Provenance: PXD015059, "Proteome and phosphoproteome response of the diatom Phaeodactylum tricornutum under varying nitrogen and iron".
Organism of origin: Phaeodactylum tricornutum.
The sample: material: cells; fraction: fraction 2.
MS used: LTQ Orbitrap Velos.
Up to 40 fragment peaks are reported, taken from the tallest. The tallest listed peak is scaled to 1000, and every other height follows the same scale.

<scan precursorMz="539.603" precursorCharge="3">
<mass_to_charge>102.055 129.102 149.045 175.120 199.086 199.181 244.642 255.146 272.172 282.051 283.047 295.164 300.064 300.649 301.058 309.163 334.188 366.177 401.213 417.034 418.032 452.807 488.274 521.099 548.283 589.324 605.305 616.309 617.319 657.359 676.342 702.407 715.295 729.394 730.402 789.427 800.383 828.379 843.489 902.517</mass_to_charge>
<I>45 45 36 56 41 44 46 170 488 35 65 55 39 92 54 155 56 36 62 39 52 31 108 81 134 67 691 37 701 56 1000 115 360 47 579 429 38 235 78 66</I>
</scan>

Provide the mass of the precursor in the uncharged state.
M = (m/z − 1.00728) × 3 = 1615.787 Da.

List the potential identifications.
  [+304.2054]-S[+79.9663]NELIAGFEPR: 0.99

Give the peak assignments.
102.055 = imm. E, 175.120 = y1, 255.146 = y2-NH3, 272.172 = y2, 401.213 = y3, 488.274 = b2-H3PO4, 548.283 = y4, 605.305 = y5, 617.319 = b3-H3PO4, 676.342 = y6, 715.295 = b3, 730.402 = b4-H3PO4, 789.427 = y7, 800.383 = a4, 828.379 = b4, 843.489 = b5-H3PO4, 902.517 = y8

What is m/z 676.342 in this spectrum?
m/z 676.342 represents y6, namely the last 6 residues (AGFEPR), charge 1+.

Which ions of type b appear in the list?
b3 and b4.